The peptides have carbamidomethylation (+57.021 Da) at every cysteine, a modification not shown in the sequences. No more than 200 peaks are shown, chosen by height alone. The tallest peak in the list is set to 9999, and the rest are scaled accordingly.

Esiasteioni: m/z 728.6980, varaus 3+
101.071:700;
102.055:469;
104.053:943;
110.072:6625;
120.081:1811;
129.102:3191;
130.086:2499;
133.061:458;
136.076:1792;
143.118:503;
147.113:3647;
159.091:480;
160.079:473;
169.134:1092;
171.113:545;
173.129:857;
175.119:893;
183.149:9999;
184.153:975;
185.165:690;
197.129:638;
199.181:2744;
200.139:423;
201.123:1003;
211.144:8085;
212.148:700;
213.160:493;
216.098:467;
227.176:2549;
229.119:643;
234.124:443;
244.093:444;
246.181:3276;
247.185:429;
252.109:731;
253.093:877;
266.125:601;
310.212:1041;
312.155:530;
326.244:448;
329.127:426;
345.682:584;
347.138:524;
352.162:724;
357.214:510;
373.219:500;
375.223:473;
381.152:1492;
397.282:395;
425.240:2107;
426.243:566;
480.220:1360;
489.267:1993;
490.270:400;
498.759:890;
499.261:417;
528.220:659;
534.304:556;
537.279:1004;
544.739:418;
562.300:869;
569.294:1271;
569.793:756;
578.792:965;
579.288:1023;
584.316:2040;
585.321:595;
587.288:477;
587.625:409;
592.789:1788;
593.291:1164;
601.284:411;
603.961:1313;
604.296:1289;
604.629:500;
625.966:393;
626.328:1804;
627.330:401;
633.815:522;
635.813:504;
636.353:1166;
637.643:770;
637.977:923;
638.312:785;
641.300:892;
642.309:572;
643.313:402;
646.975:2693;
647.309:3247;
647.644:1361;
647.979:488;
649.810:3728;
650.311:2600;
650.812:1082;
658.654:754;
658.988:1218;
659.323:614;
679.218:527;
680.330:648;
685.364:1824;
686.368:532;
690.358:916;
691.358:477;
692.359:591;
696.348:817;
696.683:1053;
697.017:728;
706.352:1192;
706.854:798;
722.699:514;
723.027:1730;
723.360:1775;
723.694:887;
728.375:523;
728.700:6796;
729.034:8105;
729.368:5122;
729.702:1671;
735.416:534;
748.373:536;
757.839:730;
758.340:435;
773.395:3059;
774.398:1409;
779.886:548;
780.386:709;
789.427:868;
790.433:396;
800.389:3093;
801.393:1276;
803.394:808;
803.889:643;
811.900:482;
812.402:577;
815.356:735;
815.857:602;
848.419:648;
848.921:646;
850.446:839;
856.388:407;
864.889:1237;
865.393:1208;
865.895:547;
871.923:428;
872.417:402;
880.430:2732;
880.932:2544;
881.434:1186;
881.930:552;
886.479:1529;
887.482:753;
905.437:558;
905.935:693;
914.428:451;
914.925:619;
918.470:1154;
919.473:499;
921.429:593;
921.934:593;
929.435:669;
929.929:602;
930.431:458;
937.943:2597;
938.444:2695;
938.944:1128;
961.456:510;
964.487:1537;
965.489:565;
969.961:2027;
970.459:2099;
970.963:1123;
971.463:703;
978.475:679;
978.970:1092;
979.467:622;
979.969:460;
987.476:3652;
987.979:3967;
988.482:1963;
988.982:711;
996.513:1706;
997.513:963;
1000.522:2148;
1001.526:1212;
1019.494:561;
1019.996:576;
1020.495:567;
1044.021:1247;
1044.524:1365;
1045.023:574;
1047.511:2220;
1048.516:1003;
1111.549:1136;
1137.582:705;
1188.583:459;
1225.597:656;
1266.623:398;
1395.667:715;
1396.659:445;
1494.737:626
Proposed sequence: PLVDHQVEEHNIFHNEVK, probability 0.99
Formula: C97H146N28O30
Monoisotopic mass: 2183.0760 Da
Mass error: -1.7 ppm
Bonds covered: 17 of 17
Protein match: Periplakin (PPL, O60437)
Species: Homo sapiens
Ions assigned: 101.071 [immonium Q]; 102.055 [immonium E]; 110.072 [immonium H]; 120.081 [immonium F]; 129.102 [y(1)-H2O]; 130.086 [y(1)-NH3]; 147.113 [y(1)]; 183.149 [a(2)]; 184.153 [a(2) isotope]; 185.165 [internal LV-CO]; 201.123 [internal VE-CO]; 211.144 [b(2)]; 212.148 [b(2) isotope]; 213.160 [internal LV]; 216.098 [internal NE-CO]; 229.119 [internal VE]; 244.093 [internal NE]; 246.181 [y(2)]; 247.185 [y(2) isotope]; 252.109 [internal HN]; 253.093 [internal DH]; 266.125 [internal HQ]; 310.212 [b(3)]; 345.682 [b(6)++]; 352.162 [internal VDH]; 357.214 [y(3)-H2O]; 375.223 [y(3)]; 381.152 [internal DHQ]; 425.240 [b(4)]; 426.243 [b(4) isotope]; 480.220 [internal VDHQ]; 489.267 [y(4)]; 490.270 [y(4) isotope]; 528.220 [internal FHNE]; 534.304 [a(5)]; 562.300 [b(5)]; 569.294 [y(9)++]; 569.793 [y(9)++ isotope]; 592.789 [b(10)++]; 593.291 [b(10)++ isotope]; 626.328 [y(5)]; 627.330 [y(5) isotope]; 633.815 [y(10)++]; 641.300 [b(11)-NH3++]; 649.810 [b(11)++]; 650.311 [b(11)++ isotope]; 650.812 [b(11)++ 2nd isotope]; 658.654 [y(16)+++]; 658.988 [y(16)+++ isotope]; 659.323 [y(16)+++ 2nd isotope]; 690.358 [b(6)]; 691.358 [b(6) isotope]; 696.348 [y(17)+++]; 696.683 [y(17)+++ isotope]; 697.017 [y(17)+++ 2nd isotope]; 706.352 [b(12)++]; 706.854 [b(12)++ isotope]; 722.699 [parent-H2O+++]; 723.027 [parent-NH3+++]; 723.360 [parent-NH3+++ isotope]; 723.694 [parent-NH3+++ 2nd isotope]; 728.700 [parent+++]; 729.034 [parent+++ isotope]; 729.368 [parent+++ 2nd isotope]; 729.702 [parent+++ 3rd isotope]; 773.395 [y(6)]; 774.398 [y(6) isotope]; 779.886 [b(13)++]; 780.386 [b(13)++ isotope]; 789.427 [b(7)]; 790.433 [b(7) isotope]; 803.394 [y(13)-NH3++]; 803.889 [y(13)-NH3++ isotope]; 811.900 [y(13)++]; 812.402 [y(13)++ isotope]; 848.419 [b(14)++]; 848.921 [b(14)++ isotope]; 871.923 [y(14)-NH3++]; 872.417 [y(14)-NH3++ isotope]; 880.430 [y(14)++]; 880.932 [y(14)++ isotope]; 881.434 [y(14)++ 2nd isotope]; 881.930 [y(14)++ 3rd isotope]; 886.479 [y(7)]; 887.482 [y(7) isotope]; 905.437 [b(15)++]; 905.935 [b(15)++ isotope]; 918.470 [b(8)]; 919.473 [b(8) isotope]; 929.435 [y(15)-NH3++]; 929.929 [y(15)-NH3++ isotope]; 930.431 [y(15)-NH3++ 2nd isotope]; 937.943 [y(15)++]; 938.444 [y(15)++ isotope]; 938.944 [y(15)++ 2nd isotope]; 969.961 [b(16)++]; 970.459 [b(16)++ isotope]; 970.963 [b(16)++ 2nd isotope]; 971.463 [b(16)++ 3rd isotope]; 978.475 [y(16)-H2O++]; 978.970 [y(16)-NH3++]; 979.467 [y(16)-NH3++ isotope]; 979.969 [y(16)-NH3++ 2nd isotope]; 987.476 [y(16)++]; 987.979 [y(16)++ isotope]; 988.482 [y(16)++ 2nd isotope]; 988.982 [y(16)++ 3rd isotope]; 1000.522 [y(8)]; 1001.526 [y(8) isotope]; 1019.494 [b(17)++]; 1019.996 [b(17)++ isotope]; 1020.495 [b(17)++ 2nd isotope]; 1044.021 [y(17)++]; 1044.524 [y(17)++ isotope]; 1045.023 [y(17)++ 2nd isotope]; 1047.511 [b(9)]; 1048.516 [b(9) isotope]; 1137.582 [y(9)]; 1266.623 [y(10)]; 1395.667 [y(11)]; 1396.659 [y(11) isotope]; 1494.737 [y(12)]

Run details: Organism: Homo sapiens. Recorded for this sample: material: saliva; clinical group: healthy; fraction: 1. Precursors were fragmented using HCD.